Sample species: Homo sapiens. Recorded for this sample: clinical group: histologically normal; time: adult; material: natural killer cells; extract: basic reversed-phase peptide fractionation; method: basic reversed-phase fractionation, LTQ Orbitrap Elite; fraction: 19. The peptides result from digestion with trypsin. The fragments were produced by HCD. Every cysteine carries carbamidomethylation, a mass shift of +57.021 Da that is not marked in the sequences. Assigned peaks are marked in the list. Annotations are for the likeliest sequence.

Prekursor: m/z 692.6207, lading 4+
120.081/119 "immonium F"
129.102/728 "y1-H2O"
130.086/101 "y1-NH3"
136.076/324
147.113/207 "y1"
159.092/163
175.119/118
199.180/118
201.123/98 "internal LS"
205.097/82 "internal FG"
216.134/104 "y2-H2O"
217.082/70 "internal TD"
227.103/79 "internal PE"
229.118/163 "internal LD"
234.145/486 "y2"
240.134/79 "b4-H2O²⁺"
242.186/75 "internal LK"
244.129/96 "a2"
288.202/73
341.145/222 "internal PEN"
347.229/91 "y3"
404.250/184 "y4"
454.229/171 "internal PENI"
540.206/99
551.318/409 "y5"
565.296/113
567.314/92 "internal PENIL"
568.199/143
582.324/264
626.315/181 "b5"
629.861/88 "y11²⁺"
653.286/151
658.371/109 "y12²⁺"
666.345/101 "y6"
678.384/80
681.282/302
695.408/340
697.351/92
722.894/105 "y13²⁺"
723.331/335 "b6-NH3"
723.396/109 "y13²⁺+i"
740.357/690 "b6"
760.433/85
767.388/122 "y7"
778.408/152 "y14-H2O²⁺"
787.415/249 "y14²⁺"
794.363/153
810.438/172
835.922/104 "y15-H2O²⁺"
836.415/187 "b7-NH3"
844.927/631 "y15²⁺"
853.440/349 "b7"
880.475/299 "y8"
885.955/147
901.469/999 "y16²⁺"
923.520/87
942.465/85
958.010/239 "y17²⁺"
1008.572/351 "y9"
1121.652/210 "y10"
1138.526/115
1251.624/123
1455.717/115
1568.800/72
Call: [Carbamyl]-DLKPENILLDEEGHIKLTDFGLSK (0.65); [Carbamyl]-DLKPENILLDEEGHIKITDFGLSK (0.35)
Precursor neutral mass: 2766.454 Da